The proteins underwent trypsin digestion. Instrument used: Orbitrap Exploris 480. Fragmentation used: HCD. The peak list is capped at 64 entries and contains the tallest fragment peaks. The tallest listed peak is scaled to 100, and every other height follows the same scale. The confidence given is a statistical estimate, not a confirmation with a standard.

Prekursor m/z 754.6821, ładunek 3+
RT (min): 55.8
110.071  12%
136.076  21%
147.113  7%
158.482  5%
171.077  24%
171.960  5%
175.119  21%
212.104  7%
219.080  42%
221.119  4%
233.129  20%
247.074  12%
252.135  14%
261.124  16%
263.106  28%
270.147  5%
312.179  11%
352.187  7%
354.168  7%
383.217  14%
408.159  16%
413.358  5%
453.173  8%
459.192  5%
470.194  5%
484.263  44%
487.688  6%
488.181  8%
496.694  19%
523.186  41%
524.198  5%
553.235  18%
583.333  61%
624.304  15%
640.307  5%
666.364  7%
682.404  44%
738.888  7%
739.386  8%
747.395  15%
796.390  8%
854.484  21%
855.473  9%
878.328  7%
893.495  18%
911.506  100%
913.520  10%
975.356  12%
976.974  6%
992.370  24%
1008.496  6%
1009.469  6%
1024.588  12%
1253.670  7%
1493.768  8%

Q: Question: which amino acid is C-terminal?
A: Arginine [R].

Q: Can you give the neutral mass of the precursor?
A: The calculation (m/z − 1.00728) × 3 returns 2261.024 Da.

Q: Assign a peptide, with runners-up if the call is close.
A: DMPYM[Oxidation]DPSGNNLGTAVVTAHR (probable); else DM[Oxidation]PYMDPSGNNLGTAVVTAHR (outside chance)

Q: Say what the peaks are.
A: {"110.071": "imm. H", "136.076": "imm. Y", "175.119": "y1", "219.080": "a2", "233.129": "int PY-CO", "247.074": "b2", "261.124": "int PY", "312.179": "y2", "383.217": "y3", "408.159": "int PYM[Oxidation]", "484.263": "y4", "523.186": "int PYM[Oxidation]D", "583.333": "y5", "640.307": "y18+++", "682.404": "y6", "738.888": "y15-NH3++", "739.386": "y15-NH3++ 13C", "747.395": "y15++", "796.390": "y16-NH3++", "854.484": "y8", "893.495": "y9-H2O", "911.506": "y9", "1008.496": "y19++", "1024.588": "y10", "1493.768": "y15"}